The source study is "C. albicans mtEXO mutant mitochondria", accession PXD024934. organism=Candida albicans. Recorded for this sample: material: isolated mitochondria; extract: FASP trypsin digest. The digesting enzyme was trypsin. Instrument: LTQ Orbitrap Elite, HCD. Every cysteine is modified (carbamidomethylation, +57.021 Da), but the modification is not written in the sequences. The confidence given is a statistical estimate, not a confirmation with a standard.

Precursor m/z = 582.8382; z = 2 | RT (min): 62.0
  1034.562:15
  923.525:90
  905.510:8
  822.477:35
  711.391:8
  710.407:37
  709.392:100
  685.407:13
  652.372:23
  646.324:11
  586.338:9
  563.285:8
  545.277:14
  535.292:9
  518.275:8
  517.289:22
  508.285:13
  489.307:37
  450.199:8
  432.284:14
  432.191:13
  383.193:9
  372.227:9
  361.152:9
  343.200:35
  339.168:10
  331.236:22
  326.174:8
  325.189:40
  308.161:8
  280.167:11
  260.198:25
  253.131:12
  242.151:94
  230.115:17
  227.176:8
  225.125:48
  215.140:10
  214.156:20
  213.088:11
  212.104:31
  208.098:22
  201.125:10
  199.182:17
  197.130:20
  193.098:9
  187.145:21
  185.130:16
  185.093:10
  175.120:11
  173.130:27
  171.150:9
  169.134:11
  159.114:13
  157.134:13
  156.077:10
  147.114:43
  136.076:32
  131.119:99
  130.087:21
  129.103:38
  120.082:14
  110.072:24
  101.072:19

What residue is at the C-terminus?
Residue: lysine (K).

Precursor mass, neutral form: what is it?
It comes to 1163.662 Da, via (m/z − 1.00728) × 2.

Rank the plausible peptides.
  IQTIGYGTALK (prob. 99%)

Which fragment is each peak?
147.114 (y1), 260.198 (y2), 331.236 (y3), 432.284 (y4), 489.307 (y5), 652.372 (y6), 709.392 (y7), 822.477 (y8), 923.525 (y9), 242.151 (b2), 343.200 (b3), 129.103 (y1-18), 130.087 (y1-17), 905.510 (y9-18), 1034.562 (y10-17), 517.289 (y10-18^2+), 225.125 (b2-17), 325.189 (b3-18), 326.174 (b3-17), 214.156 (a2), 157.134 (int. AL-28), 185.130 (int. AL), 187.145 (int. TI-28), 197.130 (int. TI-18), 212.104 (int. QT-18), 215.140 (int. TI), 230.115 (int. QT), 101.072 (imm. Q), 136.076 (imm. Y)

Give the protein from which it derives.
ER oxidoreductin (ERO1, A0A1D8PER8), residues 378 to 388.

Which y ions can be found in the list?
y1, y2, y3, y4, y5, y6, y7, y8 and y9.

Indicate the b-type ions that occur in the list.
b2 and b3.

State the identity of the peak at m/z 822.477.
The identity of the m/z 822.477 peak is y8: the last 8 residues (IGYGTALK), charge 1+.